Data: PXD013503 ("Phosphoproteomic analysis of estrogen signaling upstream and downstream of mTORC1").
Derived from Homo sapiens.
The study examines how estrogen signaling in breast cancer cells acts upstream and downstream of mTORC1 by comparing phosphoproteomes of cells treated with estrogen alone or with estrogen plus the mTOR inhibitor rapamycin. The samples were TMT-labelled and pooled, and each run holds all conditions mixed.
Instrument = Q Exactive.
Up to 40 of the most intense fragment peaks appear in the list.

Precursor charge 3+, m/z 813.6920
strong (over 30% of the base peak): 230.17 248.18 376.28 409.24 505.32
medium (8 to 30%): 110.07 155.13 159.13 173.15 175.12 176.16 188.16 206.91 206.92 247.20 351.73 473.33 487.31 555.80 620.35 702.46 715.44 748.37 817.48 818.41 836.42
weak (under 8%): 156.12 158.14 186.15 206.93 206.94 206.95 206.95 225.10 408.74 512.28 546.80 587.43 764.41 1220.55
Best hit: [TMT6plex]-K[TMT6plex]DDS[Phospho]HS[Phospho]AEDSEDEK[TMT6plex]
Confidence in the match: 0.55
Next best: [TMT6plex]-K[TMT6plex]DDS[Phospho]HSAEDS[Phospho]EDEK[TMT6plex] (prob. 0.40)
The fragments leave the site open.
Protein's organism: Homo sapiens
Fragment annotation, taking the likeliest candidate: H immonium 110.07 | intact tag 230.17 | b2^2 351.73 | y1 376.28 | b3^2 409.24 | y2-H2O 487.31 | y2 505.32 | b5-H3PO4^2 512.28 | b1 587.43 | y3 620.35 | b2 702.46 | b3 817.48 | y5-H2O 818.41 | y5 836.42 | y9-H3PO4 1220.55